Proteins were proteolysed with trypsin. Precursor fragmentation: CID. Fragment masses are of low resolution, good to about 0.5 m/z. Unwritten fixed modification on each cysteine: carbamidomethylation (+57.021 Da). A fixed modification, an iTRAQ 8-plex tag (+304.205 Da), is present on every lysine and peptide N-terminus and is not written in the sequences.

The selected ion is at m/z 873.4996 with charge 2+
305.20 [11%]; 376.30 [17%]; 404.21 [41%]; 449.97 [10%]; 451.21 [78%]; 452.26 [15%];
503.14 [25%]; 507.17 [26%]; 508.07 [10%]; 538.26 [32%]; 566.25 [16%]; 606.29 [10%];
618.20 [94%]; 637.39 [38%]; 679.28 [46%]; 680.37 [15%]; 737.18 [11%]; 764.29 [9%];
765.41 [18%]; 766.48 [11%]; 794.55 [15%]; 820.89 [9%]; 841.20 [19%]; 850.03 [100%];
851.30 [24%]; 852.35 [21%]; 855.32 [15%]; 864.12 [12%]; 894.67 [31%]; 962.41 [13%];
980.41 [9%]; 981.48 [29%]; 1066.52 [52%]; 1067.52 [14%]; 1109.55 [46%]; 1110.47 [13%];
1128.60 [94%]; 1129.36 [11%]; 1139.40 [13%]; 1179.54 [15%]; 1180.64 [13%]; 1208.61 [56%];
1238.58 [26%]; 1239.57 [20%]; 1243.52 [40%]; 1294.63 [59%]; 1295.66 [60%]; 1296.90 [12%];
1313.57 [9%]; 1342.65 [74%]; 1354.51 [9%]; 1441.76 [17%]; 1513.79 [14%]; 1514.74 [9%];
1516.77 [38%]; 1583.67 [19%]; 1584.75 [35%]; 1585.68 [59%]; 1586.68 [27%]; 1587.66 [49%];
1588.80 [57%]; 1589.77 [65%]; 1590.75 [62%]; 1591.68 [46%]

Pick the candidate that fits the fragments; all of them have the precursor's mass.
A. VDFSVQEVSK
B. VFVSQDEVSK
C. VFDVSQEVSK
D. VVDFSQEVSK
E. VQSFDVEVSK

Answer: D

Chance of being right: 0.99
Annotation:
- 376.30: a1
- 404.21: b1
- 451.21: y1
- 452.26: y1 M+1
- 503.14: b2
- 538.26: y2
- 618.20: b3
- 637.39: y3
- 765.41: b4
- 962.41: b6-H2O
- 980.41: b6
- 981.48: y6
- 1109.55: b7
- 1110.47: b7 M+1
- 1128.60: y7
- 1208.61: b8
- 1243.52: y8
- 1295.66: b9
- 1342.65: y9